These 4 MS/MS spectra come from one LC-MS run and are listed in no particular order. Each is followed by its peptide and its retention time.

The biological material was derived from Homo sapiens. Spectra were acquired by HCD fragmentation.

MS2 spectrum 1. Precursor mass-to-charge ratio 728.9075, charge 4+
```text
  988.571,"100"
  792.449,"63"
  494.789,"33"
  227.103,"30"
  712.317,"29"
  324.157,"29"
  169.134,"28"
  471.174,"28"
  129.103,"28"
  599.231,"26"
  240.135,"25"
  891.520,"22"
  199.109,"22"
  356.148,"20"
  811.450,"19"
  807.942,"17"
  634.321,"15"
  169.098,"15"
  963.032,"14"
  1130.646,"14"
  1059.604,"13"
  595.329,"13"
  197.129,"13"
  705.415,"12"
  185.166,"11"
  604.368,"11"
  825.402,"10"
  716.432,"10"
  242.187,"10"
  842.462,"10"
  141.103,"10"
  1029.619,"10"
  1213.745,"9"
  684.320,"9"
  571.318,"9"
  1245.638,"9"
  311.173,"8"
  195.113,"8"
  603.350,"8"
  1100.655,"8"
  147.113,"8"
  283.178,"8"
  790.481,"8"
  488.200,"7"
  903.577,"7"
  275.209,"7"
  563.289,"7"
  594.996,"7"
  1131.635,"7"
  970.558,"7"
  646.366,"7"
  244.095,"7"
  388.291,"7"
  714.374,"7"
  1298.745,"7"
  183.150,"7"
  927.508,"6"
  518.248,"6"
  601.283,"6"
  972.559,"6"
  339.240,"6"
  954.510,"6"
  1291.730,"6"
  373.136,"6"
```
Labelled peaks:
147.113 → y1 +K
275.209 → y2 +K
388.291 → y3 +L
604.368 → y5 +SE
705.415 → y6 +T
792.449 → y7 +S
891.520 → y8 +V
988.571 → y9 +P
494.789 → y9^2+
1059.604 → y10 +A
1130.646 → y11 +A
1298.745 → y13 +PA
811.450 → y16^2+ +PPE
227.103 → b2 +PE
356.148 → b3 +E
471.174 → b4 +D
599.231 → b5 +Q
712.317 → b6 +I
825.402 → b7 +L
1291.730 → b11
646.366 → b11^2+
807.942 → b14^2+ +PPE
571.318 → b15^3+ +P
594.996 → b16^3+ +A
927.508 → b17^2+ +A
963.032 → b18^2+ +A
129.103 → y1-H2O
970.558 → y9-H2O
954.510 → b18-NH3^2+
199.109 → a2
684.320 → a6
141.103 → PA-CO internal
169.098 → PA internal
169.134 → PV-CO internal
195.113 → PP internal
197.129 → PV internal
240.135 → PAA internal
242.187 → LK internal
244.095 → DQ internal
311.173 → PAAA internal
324.157 → PPE internal
339.240 → KPL internal
373.136 → EDQ internal
563.289 → PPEPAA internal
601.283 → PVSTSE internal
595.329 → b16^3+ isotope
Interpretation: PEEDQILKKPLPPEPAAAPVSTSELKK
Probability: 99%
RT: 39.3 min

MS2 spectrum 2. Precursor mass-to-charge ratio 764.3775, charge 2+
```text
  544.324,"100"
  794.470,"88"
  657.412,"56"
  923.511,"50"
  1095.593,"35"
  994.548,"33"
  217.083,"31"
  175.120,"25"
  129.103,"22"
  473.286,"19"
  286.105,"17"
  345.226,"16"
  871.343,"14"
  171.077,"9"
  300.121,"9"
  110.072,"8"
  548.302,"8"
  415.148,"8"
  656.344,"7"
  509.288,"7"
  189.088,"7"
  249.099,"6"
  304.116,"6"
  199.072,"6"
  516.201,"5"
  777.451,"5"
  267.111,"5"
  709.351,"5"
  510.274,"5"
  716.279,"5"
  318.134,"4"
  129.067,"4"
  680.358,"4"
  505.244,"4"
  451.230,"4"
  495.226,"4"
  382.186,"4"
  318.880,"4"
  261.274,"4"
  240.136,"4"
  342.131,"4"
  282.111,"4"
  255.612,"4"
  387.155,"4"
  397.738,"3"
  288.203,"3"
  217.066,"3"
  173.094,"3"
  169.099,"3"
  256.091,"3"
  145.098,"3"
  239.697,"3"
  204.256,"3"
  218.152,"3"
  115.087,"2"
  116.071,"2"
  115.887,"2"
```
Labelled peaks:
175.120 → y1 +R
288.203 → y2 +L
345.226 → y3 +G
473.286 → y4 +Q
544.324 → y5 +A
657.412 → y6 +I
794.470 → y7 +H
397.738 → y7^2+
923.511 → y8 +E
994.548 → y9 +A
1095.593 → y10 +T
548.302 → y10^2+
656.344 → y12^2+ +SE
217.083 → b2 +TN[Deamidated]
304.116 → b3 +S
871.343 → b8
199.072 → b2-H2O
286.105 → b3-H2O
415.148 → b4-H2O
516.201 → b5-H2O
716.279 → b7-H2O
189.088 → a2
145.098 → TA-CO internal
173.094 → TA internal
249.099 → EH-H2O internal
267.111 → EH internal
300.121 → SET-H2O internal
318.134 → SET internal
451.230 → AEHI internal
110.072 → Imm-H
Interpretation: TN[Deamidated]SETAEHIAQGLR
Probability: 99%
RT: 38.1 min

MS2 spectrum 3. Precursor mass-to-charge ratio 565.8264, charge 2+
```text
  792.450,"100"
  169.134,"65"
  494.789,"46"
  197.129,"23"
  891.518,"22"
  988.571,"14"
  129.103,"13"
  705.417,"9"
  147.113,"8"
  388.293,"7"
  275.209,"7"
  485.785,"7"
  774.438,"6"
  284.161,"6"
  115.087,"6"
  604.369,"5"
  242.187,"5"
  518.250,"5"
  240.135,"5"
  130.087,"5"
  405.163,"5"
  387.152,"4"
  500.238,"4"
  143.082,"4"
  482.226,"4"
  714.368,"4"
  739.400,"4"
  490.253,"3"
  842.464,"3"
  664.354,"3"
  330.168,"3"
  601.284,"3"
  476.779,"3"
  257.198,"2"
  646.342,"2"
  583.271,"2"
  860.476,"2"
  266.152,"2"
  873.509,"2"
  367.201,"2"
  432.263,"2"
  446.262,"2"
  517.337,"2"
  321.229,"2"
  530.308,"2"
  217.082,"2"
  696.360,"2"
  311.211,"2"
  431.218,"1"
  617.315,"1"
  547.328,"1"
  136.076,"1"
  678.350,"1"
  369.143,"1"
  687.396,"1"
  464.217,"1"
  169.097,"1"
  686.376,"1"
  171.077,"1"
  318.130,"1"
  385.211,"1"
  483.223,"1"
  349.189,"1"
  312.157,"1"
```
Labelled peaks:
147.113 → y1 +K
275.209 → y2 +K
388.293 → y3 +L
517.337 → y4 +E
604.369 → y5 +S
705.417 → y6 +T
792.450 → y7 +S
891.518 → y8 +V
446.262 → y8^2+
988.571 → y9 +P
494.789 → y9^2+
530.308 → y10^2+ +A
143.082 → b2 +AA
240.135 → b3 +P
129.103 → y1-H2O
130.087 → y1-NH3
257.198 → y2-H2O
774.438 → y7-H2O
873.509 → y8-H2O
485.785 → y9-H2O^2+
115.087 → a2
169.097 → AP internal
169.134 → PV-CO internal
197.129 → PV internal
217.082 → SE internal
242.187 → LK internal
266.152 → PVS-H2O internal
284.161 → PVS internal
312.157 → SEL-H2O internal
318.130 → TSE internal
330.168 → SEL internal
385.211 → PVST internal
405.163 → STSE internal
431.218 → TSEL internal
601.284 → PVSTSE internal
Interpretation: AAPVSTSELKK
Probability: 99%
RT: 32.4 min

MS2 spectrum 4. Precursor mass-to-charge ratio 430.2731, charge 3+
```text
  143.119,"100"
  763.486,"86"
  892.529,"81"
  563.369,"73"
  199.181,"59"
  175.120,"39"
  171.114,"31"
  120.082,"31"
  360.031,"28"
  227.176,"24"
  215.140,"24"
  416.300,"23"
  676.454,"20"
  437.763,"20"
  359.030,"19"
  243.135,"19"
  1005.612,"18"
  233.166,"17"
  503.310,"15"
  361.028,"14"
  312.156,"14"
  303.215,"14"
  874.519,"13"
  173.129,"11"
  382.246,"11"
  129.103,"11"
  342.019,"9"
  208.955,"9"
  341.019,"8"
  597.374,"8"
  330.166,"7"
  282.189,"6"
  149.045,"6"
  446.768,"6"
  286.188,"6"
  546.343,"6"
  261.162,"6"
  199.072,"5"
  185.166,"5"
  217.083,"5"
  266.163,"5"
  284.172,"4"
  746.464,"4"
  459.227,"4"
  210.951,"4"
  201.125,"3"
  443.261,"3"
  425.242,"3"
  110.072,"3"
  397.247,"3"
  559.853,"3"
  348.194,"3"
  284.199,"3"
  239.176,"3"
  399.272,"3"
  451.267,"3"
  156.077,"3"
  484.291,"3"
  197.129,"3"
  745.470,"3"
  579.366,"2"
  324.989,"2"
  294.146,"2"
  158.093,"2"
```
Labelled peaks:
175.120 → y1 +R
303.215 → y2 +K
416.300 → y3 +L
563.369 → y4 +F
282.189 → y4^2+
676.454 → y5 +I
763.486 → y6 +S
382.246 → y6^2+
892.529 → y7 +E
446.768 → y7^2+
1005.612 → y8 +L
503.310 → y8^2+
559.853 → y9^2+ +I
171.114 → b2 +AV
284.199 → b3 +I
158.093 → y1-NH3
286.188 → y2-NH3
399.272 → y3-NH3
546.343 → y4-NH3
745.470 → y6-H2O
746.464 → y6-NH3
874.519 → y7-H2O
437.763 → y7-H2O^2+
143.119 → a2
173.129 → SI-CO internal
199.072 → ES-H2O internal
199.181 → IL-CO internal
201.125 → SI internal
215.140 → LE-CO internal
217.083 → ES internal
227.176 → IL internal
233.166 → IF-CO internal
243.135 → LE internal
261.162 → IF internal
312.156 → LES-H2O internal
330.166 → LES internal
348.194 → SIF internal
120.082 → Imm-F
Interpretation: AVILESIFLKR
Probability: 99%
RT: 51.0 min